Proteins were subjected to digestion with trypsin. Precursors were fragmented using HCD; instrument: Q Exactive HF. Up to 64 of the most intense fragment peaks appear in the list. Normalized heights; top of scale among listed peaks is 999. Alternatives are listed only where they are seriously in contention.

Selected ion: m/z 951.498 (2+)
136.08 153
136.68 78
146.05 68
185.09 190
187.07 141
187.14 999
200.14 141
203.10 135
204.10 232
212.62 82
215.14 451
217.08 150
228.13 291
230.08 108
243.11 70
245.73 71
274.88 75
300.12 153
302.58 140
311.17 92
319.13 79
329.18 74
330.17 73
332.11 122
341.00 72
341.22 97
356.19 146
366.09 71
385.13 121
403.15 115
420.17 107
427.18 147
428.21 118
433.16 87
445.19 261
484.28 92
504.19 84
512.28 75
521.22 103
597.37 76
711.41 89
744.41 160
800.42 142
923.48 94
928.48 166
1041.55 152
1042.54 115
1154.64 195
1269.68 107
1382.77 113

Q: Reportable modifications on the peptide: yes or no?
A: None to report.

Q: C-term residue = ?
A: Alanine, written A.

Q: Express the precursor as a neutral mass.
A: Taking the proton mass 1.00728 off the m/z and then multiplying by 2 gives 1900.981 Da.

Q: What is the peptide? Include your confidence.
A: TIDDLKNQILNLTTDNA [almost certain]

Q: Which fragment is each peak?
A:
y2 204.10
y3 319.13
y4 420.17
y5 521.22
b2 215.14
b3 330.17
b4 445.19
b7 800.42
b8 928.48
b9 1041.55
b10 1154.64
y2-NH3 187.07
y4-NH3 403.15
y5-NH3 504.19
b4-H2O 427.18
b9-H2O 2+ 512.28
a2 187.14
int. TT-H2O 185.09
int. LN-CO 200.14
int. TT 203.10
int. TD 217.08
int. LN 228.13
int. DN 230.08
int. NQ 243.11
int. ILN 341.22
int. NQI 356.19

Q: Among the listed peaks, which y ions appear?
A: y2, y3, y4 and y5.